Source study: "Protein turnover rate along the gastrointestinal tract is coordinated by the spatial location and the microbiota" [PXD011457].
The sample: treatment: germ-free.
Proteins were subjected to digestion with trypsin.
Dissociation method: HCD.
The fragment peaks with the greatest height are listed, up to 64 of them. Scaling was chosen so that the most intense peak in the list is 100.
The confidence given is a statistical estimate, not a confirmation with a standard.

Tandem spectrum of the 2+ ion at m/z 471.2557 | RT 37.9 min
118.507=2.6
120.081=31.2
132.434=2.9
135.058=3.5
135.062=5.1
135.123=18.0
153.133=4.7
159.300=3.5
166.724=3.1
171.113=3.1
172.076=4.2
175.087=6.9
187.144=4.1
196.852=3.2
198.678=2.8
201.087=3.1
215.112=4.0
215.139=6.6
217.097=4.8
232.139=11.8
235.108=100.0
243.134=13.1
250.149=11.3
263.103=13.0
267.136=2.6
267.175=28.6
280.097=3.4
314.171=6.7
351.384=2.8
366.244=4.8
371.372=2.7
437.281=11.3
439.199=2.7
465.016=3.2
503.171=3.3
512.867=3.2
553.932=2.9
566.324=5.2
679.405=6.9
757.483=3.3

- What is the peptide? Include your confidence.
  DFLEAVNK[Label:13C(6)]
How sure: 99%

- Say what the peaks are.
  - imm. F, 120.081
- y1-H2O, 135.123
- y1, 153.133
- int(AV), 171.113
- int(EA), 201.087
- int(LE-CO), 215.139
- a2, 235.108
- int(LE), 243.134
- y2-NH3, 250.149
- b2, 263.103
- y2, 267.175
- int(LEA), 314.171
- y3, 366.244
- y4, 437.281
- y5, 566.324
- y6, 679.405

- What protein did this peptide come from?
  26S proteasome regulatory subunit 7 (Psmc2, P46471), residues 408 to 415.

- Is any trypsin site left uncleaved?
  Count: 0.

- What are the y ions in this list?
  y1, y2, y3, y4, y5 and y6.

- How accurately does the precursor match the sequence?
  The error is +0.8 ppm, given a calculated m/z of 471.2553.